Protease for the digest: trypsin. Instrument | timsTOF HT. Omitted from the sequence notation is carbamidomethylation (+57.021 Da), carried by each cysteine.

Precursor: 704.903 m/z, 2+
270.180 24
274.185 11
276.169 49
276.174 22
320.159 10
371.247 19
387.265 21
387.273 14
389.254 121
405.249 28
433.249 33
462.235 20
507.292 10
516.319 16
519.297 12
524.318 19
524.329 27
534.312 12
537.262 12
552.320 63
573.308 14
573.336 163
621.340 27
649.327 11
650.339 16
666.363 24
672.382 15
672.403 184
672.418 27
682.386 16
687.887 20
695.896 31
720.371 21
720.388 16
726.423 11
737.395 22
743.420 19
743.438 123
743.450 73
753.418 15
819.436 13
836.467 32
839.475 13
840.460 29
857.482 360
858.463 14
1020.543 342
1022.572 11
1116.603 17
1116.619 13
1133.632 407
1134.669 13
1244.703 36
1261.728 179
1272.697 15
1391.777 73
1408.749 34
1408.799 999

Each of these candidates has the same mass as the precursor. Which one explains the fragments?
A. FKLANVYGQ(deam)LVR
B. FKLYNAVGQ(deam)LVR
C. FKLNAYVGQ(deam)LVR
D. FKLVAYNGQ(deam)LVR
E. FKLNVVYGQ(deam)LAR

B
b and y ions matched in the spectrum: 10 for A, 16 for B, 12 for C, 10 for D and 5 for E.

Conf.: 0.98
Peaks accounted for: 274.185 [y2]; 387.273 [y3]; 516.319 [y4]; 573.336 [y5]; 672.403 [y6]; 743.438 [y7]; 857.482 [y8]; 1020.543 [y9]; 1133.632 [y10]; 1261.728 [y11]; 276.169 [b2]; 389.254 [b3]; 552.320 [b4]; 666.363 [b5]; 737.395 [b6]; 836.467 [b7]; 726.423 [y7-NH3]; 840.460 [y8-NH3]; 1116.603 [y10-NH3]; 1244.703 [y11-NH3]; 371.247 [b3-H2O]; 534.312 [b4-H2O]; 649.327 [b5-NH3]; 720.371 [b6-NH3]; 819.436 [b7-NH3]; 695.896 [precursor-H2O++]; 1408.799 [precursor]; 405.249 [internal KLY]; 462.235 [internal LYNA]